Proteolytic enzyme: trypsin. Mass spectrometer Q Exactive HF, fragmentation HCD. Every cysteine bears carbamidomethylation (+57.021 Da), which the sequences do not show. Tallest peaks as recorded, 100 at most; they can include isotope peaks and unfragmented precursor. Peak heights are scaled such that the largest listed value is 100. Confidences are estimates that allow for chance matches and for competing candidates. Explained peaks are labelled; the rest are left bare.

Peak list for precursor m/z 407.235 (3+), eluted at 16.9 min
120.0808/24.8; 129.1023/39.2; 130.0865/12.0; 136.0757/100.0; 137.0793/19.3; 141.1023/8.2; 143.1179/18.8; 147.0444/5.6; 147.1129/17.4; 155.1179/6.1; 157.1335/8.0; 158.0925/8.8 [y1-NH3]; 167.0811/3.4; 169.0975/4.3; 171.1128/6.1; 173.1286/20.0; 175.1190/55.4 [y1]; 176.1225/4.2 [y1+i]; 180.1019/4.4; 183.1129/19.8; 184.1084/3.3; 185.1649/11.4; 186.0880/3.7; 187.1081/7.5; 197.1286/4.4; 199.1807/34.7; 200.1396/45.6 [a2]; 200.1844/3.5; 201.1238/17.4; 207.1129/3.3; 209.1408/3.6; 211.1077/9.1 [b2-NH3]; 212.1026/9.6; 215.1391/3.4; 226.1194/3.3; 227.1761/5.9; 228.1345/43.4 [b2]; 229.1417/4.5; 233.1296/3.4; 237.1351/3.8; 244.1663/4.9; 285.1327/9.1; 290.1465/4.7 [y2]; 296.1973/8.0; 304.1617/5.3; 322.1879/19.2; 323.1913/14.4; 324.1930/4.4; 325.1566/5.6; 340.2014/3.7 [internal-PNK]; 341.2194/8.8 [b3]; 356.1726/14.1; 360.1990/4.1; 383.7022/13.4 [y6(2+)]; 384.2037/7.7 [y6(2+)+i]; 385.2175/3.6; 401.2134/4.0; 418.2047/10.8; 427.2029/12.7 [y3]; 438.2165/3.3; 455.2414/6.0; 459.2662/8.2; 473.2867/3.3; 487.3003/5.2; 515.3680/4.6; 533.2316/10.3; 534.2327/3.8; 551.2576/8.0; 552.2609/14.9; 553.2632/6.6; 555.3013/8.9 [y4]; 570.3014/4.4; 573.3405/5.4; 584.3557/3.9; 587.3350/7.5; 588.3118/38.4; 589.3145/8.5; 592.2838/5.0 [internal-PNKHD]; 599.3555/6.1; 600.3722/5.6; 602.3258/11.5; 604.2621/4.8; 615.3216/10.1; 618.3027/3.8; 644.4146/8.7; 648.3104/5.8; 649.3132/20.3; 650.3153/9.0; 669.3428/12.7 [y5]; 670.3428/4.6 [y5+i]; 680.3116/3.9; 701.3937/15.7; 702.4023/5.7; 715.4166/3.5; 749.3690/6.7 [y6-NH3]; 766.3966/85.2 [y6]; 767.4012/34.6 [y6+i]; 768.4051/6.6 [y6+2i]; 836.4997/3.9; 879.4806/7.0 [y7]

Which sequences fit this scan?
INLIPNKHDR
Match probability: 0.99

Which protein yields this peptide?
Heat shock protein HSP 90-alpha (HSP90AA1, P11501), residues 77 to 86; it is shared, with other genes numbering 4.

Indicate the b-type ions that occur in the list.
b2 and b3.

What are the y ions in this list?
y1, y2, y3, y4, y5, y6 and y7.